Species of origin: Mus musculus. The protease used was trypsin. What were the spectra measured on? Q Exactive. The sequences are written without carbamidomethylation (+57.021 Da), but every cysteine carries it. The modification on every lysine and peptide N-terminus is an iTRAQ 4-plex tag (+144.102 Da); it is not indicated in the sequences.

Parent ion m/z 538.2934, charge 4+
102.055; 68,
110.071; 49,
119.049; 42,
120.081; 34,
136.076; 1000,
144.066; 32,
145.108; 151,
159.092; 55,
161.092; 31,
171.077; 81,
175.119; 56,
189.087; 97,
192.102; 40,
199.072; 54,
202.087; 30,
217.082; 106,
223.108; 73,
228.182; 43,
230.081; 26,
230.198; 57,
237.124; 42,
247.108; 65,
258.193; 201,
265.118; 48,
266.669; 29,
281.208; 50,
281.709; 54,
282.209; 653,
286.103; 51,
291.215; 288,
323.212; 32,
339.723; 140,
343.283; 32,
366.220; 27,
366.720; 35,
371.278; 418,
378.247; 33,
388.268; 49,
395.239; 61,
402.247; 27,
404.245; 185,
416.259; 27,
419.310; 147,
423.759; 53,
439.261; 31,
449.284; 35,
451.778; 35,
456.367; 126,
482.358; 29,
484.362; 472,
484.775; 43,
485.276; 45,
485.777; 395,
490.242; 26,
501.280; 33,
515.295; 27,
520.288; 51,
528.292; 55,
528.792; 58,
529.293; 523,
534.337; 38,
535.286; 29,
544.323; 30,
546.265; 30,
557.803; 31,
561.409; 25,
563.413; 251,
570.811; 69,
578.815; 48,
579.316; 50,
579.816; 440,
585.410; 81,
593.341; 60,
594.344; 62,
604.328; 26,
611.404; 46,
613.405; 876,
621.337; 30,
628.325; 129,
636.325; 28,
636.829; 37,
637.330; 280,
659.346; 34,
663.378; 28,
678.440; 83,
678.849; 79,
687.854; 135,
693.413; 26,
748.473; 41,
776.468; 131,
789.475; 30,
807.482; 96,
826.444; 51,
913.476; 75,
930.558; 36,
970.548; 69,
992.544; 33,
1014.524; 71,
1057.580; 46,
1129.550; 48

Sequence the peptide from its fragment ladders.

The precursor appears at m/z 538.2934 with charge 4+; its neutral mass is 2149.144 Da.

Take water plus a proton (19.018) as the start and read the y series from the C-terminus:
y1 291.215: +272.197 = K(+144.10)
y2 563.413: +272.198 = K(+144.10)
y3 678.440: +115.027 = D
y4 807.482: +129.042 = E
y5 970.548: +163.066 = Y
y6 1057.580: +87.032 = S
MH+ minus the last y ion: 1092.57 = a stretch that the mass alone does not identify

b ladder from the N-terminus, baseline proton = 1.007:
b1 258.193: +257.186 = L/I with the terminal +144.10
b2 371.278: +113.085 = L/I
b3 484.362: +113.084 = L/I
b4 613.405: +129.043 = E
b5 776.468: +163.063 = Y
b7 992.544: +216.076 = possibly D + T, or E + S (order not shown)

Given the precursor mass, the b ion at 992.544 and the y ion at 1057.580 break bonds that are 101.04 apart: T

That gives LLLEY[216.076]TSYEDKK; these steps do not settle the rest. Leu and Ile weigh the same, so both are written L.

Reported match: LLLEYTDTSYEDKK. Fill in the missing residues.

The gap of 216.076 is TD, calculated 216.075.
The whole peptide comes to 2149.152 Da, against 2149.144 measured.

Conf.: near certain
Assigned peaks: 102.055 E immonium | 136.076 Y immonium | 145.108 whole tag | 161.092 internal-TS-CO | 171.077 internal-TS-H2O | 189.087 internal-TS | 199.072 internal-TD-H2O | 217.082 internal-TD | 230.198 a1 | 237.124 internal-YT-CO | 247.108 internal-YT-H2O | 258.193 b1 | 265.118 internal-YT | 282.209 y2++ | 291.215 y1 | 339.723 y3++ | 343.283 a2 | 371.278 b2 | 395.239 y4-H2O++ | 404.245 y4++ | 456.367 a3 | 484.362 b3 | 485.777 y5++ | 520.288 y6-H2O++ | 529.293 y6++ | 563.413 y2 | 570.811 y7-H2O++ | 579.816 y7++ | 585.410 a4 | 613.405 b4 | 628.325 y8-H2O++ | 637.330 y8++ | 678.440 y3 | 678.849 y9-H2O++ | 687.854 y9++ | 748.473 a5 | 776.468 b5 | 789.475 y4-H2O | 807.482 y4 | 970.548 y5 | 992.544 b7 | 1057.580 y6